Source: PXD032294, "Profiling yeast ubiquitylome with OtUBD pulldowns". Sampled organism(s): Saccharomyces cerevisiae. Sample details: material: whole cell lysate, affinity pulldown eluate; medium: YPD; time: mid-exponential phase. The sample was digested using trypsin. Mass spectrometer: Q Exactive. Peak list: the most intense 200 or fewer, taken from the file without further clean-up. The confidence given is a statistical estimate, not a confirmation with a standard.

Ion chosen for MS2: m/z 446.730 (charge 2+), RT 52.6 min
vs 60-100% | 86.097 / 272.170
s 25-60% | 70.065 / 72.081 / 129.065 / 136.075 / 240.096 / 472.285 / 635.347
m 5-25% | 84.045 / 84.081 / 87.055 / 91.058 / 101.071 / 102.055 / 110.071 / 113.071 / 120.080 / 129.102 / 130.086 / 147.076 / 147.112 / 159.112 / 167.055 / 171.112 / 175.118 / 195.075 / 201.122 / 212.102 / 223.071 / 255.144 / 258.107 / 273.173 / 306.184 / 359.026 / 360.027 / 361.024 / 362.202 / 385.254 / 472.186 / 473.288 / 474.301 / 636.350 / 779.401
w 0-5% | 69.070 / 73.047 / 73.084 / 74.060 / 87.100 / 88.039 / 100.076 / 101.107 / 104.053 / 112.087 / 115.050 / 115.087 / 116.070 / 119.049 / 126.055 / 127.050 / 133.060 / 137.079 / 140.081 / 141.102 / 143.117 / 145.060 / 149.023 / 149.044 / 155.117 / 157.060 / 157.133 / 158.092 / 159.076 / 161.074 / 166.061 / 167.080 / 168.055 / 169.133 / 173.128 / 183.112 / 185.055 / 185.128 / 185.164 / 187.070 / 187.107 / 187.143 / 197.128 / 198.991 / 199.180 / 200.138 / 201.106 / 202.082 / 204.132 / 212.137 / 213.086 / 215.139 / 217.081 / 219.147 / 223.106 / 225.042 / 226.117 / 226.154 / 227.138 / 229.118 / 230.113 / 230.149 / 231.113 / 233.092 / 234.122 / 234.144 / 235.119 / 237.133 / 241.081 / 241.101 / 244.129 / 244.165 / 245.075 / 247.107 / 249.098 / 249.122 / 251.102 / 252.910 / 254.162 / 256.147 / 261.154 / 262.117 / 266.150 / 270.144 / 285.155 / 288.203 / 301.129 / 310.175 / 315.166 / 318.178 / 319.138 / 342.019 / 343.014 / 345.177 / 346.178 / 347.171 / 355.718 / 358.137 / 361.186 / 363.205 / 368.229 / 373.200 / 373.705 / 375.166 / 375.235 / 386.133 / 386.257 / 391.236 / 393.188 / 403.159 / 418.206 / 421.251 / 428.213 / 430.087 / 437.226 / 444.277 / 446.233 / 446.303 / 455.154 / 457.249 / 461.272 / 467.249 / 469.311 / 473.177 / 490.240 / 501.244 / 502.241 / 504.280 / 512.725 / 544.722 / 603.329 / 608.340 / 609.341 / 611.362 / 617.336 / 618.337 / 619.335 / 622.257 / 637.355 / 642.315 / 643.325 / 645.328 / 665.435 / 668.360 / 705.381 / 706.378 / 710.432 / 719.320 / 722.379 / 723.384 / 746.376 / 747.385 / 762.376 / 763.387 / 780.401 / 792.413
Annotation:
ion	m/z
y1	175.118
y2	272.170
y3	385.254
y4	472.285
y5	635.347
y5 2+	318.178
b2	258.107
y1-NH3	158.092
y2-H2O	254.162
y2-NH3	255.144
y3-NH3	368.229
y5-H2O	617.336
y6-NH3	746.376
y6-H2O 2+	373.200
b2-H2O	240.096
b2-NH3	241.081
b3-H2O	403.159
a1	102.055
a2	230.113
internal-SI-CO	173.128
internal-SI-H2O	183.112
internal-SI	201.122
internal-YS-CO	223.106
internal-YS-H2O	233.092
internal-YS	251.102
imm. P	70.065
imm. E-H2O	84.045
imm. L/I	86.097
imm. Q	101.071
imm. R-NH3	112.087
imm. Y	136.075
imm. L/I isotope	87.100
imm. Y isotope	137.079
b2-H2O isotope	241.101
y2-NH3 isotope	256.147
y2 isotope	273.173
y6-H2O 2+ isotope	373.705
y3 isotope	386.257
y4 isotope	473.288
y5-H2O isotope	618.337
y5-H2O 2nd isotope	619.335
y5 isotope	636.350
y5 2nd isotope	637.355
y6-NH3 isotope	747.385
Best match: EQYSIPR [0.99]
Mods: none; Formula: C39H61N11O13; Monoisotopic mass: 891.4450 Da; Source protein: Lon protease homolog, mitochondrial (PIM1, P36775); Organism: Saccharomyces cerevisiae